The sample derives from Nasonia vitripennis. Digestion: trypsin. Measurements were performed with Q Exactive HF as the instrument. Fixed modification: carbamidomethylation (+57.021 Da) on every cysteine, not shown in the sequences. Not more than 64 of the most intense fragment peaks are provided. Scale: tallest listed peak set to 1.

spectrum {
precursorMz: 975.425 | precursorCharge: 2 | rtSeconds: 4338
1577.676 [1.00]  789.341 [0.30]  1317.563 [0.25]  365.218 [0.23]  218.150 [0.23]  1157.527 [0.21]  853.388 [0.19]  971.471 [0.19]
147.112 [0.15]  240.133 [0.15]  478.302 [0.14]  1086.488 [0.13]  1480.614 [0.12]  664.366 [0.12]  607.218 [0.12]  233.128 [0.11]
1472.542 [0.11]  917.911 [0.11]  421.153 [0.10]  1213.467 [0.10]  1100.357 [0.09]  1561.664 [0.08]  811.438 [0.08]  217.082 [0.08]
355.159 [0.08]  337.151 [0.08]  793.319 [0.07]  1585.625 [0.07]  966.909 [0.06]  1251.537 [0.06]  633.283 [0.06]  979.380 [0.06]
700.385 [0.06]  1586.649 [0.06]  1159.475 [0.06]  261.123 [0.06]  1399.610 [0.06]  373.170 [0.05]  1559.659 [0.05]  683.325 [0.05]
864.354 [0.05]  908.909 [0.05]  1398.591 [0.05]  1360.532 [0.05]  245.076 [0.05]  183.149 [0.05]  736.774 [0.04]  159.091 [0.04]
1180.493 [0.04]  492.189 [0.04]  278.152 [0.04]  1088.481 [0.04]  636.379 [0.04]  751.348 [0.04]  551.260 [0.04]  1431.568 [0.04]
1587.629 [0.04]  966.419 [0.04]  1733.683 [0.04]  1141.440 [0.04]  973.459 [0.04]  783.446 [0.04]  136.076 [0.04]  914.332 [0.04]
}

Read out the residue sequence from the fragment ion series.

Neutral mass 1948.835 Da (precursor m/z 975.425, 2+).

y ladder, read from the C-terminal end, beginning with water plus a proton (19.018):
y1 147.112: +128.094 = K
y2 218.150: +71.038 = A
y3 365.218: +147.068 = F
y4 478.302: +113.084 = L/I
y? 664.366: +186.064 = tentatively W, or A + D, or E + G, order unknown
y? 811.438: +147.072 = F
y? 971.471: +160.033 = C(+57.02)
y? 1086.488: +115.017 = D
y? 1157.527: +71.039 = A
y? 1317.563: +160.036 = C(+57.02)
y? 1480.614: +163.051 = Y
y? 1577.676: +97.062 = P
Gap between the last y ion and the whole peptide (MH+): 372.17 = a gap consistent with W + W

b-ion series, N-terminus onward, starting at 1.007 (a proton):
b2 245.076: +244.069 = tentatively D + E, or M(+15.99) + P, order unknown
b3 373.170: +128.094 = K
b5 633.283: +260.113 = tentatively L/I + M(+15.99), or P + Y, order unknown
b6 793.319: +160.036 = C(+57.02)
b7 864.354: +71.035 = A
b8 979.380: +115.026 = D
b? 1472.542: +493.162 = an unresolved gap
b? 1585.625: +113.083 = L/I
From the end of the b ladder to the whole peptide (MH+, less water): 346.21 = an unresolved gap

Reading, N- to C-terminus: [244.069]KPYCADCF[186.064]LFAK (unresolved stretches are given as masses). L is written for L/I.

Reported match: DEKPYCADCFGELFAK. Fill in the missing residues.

Gap 244.069 -> DE (244.070)
Gap 186.064 -> GE (186.064)
Calculated mass 1948.834 Da; observed 1948.835 Da.

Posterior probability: 0.99
Peak labels: 136.076 = Imm-Y, 147.112 = y1, 217.082 = a2, 218.150 = y2, 233.128 = internal PY-CO, 245.076 = b2, 261.123 = internal PY, 355.159 = b3-H2O, 365.218 = y3, 373.170 = b3, 421.153 = internal PYC, 478.302 = y4, 492.189 = internal PYCA, 607.218 = internal PYCAD, 633.283 = b5, 664.366 = y6, 736.774 = b12++, 789.341 = y13++, 793.319 = b6, 811.438 = y7, 853.388 = y14++, 864.354 = b7, 908.909 = y15-H2O++, 917.911 = y15++, 966.419 = precursor-H2O++, 966.909 = precursor-NH3++, 971.471 = y8, 979.380 = b8, 1086.488 = y9, 1157.527 = y10, 1317.563 = y11, 1472.542 = b12, 1480.614 = y12, 1559.659 = y13-H2O, 1577.676 = y13, 1585.625 = b13
Further peaks fit a co-eluting peptide: KNDLDDSLQAHQYFADANEAESWMK, charge 3, m/z 976.11; its peaks: 278.152 = y2, 551.260 = y4, 751.348 = y6, 1180.493 = y10, 1251.537 = y11, 1398.591 = y12, 1561.664 = y13